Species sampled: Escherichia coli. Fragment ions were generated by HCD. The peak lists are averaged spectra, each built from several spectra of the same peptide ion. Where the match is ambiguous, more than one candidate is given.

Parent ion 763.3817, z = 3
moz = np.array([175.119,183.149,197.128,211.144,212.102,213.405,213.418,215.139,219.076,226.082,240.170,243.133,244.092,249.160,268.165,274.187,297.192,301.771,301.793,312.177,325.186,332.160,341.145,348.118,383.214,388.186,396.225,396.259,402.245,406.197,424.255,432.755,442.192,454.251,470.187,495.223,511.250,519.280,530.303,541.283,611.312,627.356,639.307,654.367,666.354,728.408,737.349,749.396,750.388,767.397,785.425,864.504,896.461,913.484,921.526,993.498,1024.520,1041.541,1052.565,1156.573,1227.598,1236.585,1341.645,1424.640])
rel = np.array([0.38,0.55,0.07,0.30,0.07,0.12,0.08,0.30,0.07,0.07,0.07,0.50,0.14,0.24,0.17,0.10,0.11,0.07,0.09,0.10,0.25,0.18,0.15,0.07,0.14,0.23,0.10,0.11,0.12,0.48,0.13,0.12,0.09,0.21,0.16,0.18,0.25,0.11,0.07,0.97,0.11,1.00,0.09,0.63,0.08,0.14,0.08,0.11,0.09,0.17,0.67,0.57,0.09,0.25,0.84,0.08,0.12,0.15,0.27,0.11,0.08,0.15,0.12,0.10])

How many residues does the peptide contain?
Number of residues: 19.

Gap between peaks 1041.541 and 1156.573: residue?
Gap: 115.032 | Match: aspartate (D) | Residue mass: 115.027

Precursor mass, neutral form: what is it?
M = (m/z − 1.00728) × 3 = 2287.123 Da.

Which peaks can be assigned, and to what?
175.119  y1
274.187  y2
402.245  y3
530.303  y4
627.356  y5
728.408  y6
785.425  y7
913.484  y8
1041.541  y9
1156.573  y10
1227.598  y11
1341.645  y12
243.133  b2
406.197  b3
519.280  b4
737.349  b5
896.461  y8-NH3
1024.520  y9-NH3
388.186  b3-H2O
215.139  a2
325.186  internal PIN
396.225  internal PINA
495.223  internal YLW[+31.9898]
511.250  internal PINAD
639.307  internal PINADQ

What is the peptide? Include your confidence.
* ELYLW[+31.9898]PINADQQGTPQQVR, secure, 99%

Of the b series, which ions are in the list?
b2, b3, b4 and b5.

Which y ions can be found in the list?
y1, y2, y3, y4, y5, y6, y7, y8, y9, y10, y11 and y12.

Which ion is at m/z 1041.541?
It is y9 at m/z 1041.541: the last 9 residues (QQGTPQQVR), charge 1+.